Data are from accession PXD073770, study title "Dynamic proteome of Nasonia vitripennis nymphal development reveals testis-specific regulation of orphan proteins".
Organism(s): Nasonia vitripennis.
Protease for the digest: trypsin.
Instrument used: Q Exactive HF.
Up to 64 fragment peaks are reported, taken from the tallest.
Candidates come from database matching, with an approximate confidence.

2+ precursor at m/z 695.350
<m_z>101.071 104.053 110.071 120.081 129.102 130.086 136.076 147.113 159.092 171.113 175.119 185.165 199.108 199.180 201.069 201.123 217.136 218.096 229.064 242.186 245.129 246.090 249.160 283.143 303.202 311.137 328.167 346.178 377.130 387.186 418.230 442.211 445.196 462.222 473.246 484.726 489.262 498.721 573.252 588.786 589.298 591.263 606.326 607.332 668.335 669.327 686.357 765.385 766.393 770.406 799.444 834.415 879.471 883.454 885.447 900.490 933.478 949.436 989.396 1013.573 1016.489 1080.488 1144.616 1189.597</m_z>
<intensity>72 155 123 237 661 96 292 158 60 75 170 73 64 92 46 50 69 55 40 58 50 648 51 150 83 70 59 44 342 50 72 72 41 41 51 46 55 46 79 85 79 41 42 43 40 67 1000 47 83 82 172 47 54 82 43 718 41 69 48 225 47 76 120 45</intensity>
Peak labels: 175.119 is y(1) +R, 686.357 is y(6), 799.444 is y(7) +I, 900.490 is y(8) +T, 1013.573 is y(9) +I, 1144.616 is y(10) +M, 246.090 is b(2) +MN, 377.130 is b(3) +M, 591.263 is b(5) +IT, 669.327 is y(6)-NH3, 883.454 is y(8)-NH3, 229.064 is b(2)-NH3, 573.252 is b(5)-H2O, 218.096 is a(2), 217.136 is int. MI-CO, 245.129 is int. MI, 328.167 is int. MIT-H2O, 346.178 is int. MIT, 101.071 is imm. Q, 104.053 is imm. M
Plausible peptides:
  MNMITIPQQASR (0.99)
Modified residues: none
Backbone bonds with an ion: 6 of 11
Neutral mass: 1388.685 Da
Order not shown by the fragments: M1-N2, P7-S11